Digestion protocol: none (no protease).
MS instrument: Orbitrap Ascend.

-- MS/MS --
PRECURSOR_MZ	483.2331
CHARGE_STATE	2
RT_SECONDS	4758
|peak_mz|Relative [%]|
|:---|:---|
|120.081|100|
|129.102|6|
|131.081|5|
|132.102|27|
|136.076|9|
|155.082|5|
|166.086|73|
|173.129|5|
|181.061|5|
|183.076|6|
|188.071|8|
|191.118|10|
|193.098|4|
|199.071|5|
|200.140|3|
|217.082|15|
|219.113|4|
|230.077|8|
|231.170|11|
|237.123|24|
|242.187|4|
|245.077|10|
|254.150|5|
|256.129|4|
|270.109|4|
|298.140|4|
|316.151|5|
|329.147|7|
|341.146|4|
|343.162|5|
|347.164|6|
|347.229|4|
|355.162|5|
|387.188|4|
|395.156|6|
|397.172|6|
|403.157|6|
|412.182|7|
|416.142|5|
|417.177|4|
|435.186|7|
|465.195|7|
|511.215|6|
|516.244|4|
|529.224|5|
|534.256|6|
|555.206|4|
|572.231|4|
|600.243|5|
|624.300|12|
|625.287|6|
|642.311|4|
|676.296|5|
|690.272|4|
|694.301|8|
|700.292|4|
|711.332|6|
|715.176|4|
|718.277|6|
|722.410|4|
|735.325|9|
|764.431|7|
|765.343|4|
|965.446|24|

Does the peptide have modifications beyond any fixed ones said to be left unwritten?
None to report.

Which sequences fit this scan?
DENGVGYVL
Estimated probability: 95%
Lower-ranked matches: EAVDNLSAF (5%)

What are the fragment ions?
132.10,y1
217.08,a2
231.17,y2
245.08,b2
136.08,immonium Y
416.14,b4
555.21,b6-17
572.23,b6

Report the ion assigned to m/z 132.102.
m/z 132.102 is labelled y1, which refers to the last residue (L), charge 1+.

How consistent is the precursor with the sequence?
The theoretical m/z is 483.2324, which gives an error of +1.5 ppm.

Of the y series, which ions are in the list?
y1 and y2.